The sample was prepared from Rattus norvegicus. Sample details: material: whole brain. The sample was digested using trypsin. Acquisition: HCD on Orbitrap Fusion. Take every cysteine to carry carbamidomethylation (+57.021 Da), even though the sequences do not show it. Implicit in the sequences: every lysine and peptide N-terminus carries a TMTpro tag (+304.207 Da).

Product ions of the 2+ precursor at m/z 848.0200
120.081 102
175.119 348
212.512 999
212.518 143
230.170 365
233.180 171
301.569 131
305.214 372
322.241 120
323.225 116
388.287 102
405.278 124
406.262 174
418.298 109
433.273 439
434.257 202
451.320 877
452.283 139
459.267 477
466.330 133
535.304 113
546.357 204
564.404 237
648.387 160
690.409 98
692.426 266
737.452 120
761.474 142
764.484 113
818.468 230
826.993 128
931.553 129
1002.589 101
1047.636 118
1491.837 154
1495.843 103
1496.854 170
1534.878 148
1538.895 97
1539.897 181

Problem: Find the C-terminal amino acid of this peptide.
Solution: Residue: lysine (K).

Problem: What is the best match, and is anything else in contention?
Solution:
1) QLSGQLAELK	99%

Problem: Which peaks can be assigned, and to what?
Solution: 305.214 (cleaved tag), 405.278 (a1), 433.273 (b1), 451.320 (y1), 546.357 (b2), 564.404 (y2), 690.409 (b4), 764.484 (y4), 818.468 (b5), 931.553 (b6), 1002.589 (b7)

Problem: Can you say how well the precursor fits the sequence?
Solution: Calculated m/z 848.0185 implies an error of +1.8 ppm.

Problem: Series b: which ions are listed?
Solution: b1, b2, b4, b5, b6 and b7.